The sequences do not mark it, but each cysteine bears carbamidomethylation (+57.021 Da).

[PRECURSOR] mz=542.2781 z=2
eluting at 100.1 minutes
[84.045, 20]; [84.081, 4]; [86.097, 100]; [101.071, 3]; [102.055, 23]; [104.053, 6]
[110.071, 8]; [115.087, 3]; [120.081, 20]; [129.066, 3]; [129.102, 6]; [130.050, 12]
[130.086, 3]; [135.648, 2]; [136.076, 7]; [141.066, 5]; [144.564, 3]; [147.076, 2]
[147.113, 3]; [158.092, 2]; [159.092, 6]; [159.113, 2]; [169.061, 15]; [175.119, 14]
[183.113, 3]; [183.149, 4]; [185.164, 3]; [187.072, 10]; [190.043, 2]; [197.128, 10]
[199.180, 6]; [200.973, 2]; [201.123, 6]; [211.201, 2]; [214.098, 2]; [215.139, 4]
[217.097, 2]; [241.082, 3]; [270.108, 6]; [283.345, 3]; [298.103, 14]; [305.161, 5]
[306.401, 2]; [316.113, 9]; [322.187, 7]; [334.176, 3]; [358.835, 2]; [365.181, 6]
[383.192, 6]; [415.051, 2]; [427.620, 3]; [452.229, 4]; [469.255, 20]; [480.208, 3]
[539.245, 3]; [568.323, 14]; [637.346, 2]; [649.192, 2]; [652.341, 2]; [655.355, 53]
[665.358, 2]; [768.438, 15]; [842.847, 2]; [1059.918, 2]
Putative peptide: EGEISVFFR (secure, 99%)
Elemental formula: C50H74N12O15
Precursor mass error: +1.8 ppm
Cleavages seen: 7 of 8
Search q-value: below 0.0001
Observed mass: 1082.542 Da
Order not shown by the fragments: E1-G2
Labelled peaks: 84.045 = imm E-H2O, 86.097 = imm L/I, 102.055 = a1+, 120.081 = imm F, 158.092 = y1-NH3+, 169.061 = b2-H2O+, 175.119 = y1+, 183.113 = internal-IS-H2O, 187.072 = b2+, 201.123 = internal-IS, 298.103 = b3-H2O+, 305.161 = y2-NH3+, 316.113 = b3+, 322.187 = y2+, 334.176 = internal-SVF, 452.229 = y3-NH3+, 469.255 = y3+, 568.323 = y4+, 637.346 = y5-H2O+, 655.355 = y5+, 768.438 = y6+

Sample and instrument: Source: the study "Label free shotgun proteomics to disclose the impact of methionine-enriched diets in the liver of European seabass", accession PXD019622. Material from Dicentrarchus labrax was analysed. Sample conditions: material: liver; time: 85 days of feeding. Digestion of the proteins employed trypsin. MS/MS acquired on Q Exactive.